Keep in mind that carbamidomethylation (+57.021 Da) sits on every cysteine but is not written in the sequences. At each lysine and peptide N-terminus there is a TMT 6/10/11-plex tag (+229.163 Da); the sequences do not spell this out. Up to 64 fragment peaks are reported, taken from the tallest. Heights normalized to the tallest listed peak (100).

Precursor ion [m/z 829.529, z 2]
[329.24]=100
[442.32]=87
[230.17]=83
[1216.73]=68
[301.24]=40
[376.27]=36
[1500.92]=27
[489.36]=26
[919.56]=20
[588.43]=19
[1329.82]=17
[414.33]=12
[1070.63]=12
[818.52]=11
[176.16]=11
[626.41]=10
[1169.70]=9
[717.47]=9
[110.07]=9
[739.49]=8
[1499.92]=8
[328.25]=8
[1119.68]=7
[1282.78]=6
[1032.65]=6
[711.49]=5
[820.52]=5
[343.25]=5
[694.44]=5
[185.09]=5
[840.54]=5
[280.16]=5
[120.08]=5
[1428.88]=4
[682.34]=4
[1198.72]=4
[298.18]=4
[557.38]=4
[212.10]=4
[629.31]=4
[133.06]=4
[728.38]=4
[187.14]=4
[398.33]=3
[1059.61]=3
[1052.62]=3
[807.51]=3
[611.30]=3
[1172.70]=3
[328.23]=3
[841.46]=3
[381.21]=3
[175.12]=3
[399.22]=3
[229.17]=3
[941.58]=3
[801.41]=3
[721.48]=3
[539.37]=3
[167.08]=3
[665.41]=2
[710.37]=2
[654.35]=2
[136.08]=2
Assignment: VLPSITTEVLK (confident)
Formula: C71[13C]8H138N14[15N]2O21; Share of listed intensity explained: 81%; Bonds covered: 10 of 10; Protein's organism: Nematostella vectensis; Order not fixed by the main ion series: none
Assigned peaks:
* 167.08 = int(PS-H2O)
* 185.09 = int(PS)
* 230.17 = tag ion
* 280.16 = int(LPS-H2O)
* 298.18 = int(LPS)
* 301.24 = a1
* 329.24 = b1
* 376.27 = y1
* 399.22 = int(PSIT)
* 414.33 = a2
* 442.32 = b2
* 489.36 = y2
* 539.37 = b3
* 588.43 = y3
* 626.41 = b4
* 629.31 = int(PSITTE)
* 665.41 = y10++
* 711.49 = a5
* 717.47 = y4
* 721.48 = b5-H2O
* 739.49 = b5
* 818.52 = y5
* 820.52 = parent-H2O++
* 840.54 = b6
* 919.56 = y6
* 941.58 = b7
* 1032.65 = y7
* 1052.62 = b8-H2O
* 1070.63 = b8
* 1119.68 = y8
* 1169.70 = b9
* 1198.72 = y9-H2O
* 1216.73 = y9
* 1282.78 = b10
* 1329.82 = y10

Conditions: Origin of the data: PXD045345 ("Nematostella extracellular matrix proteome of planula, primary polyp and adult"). Origin (species): Nematostella vectensis. The sample: material: decellularized mesoglea (extracellular matrix). The proteins were cleaved with trypsin. Acquisition was done on Q Exactive.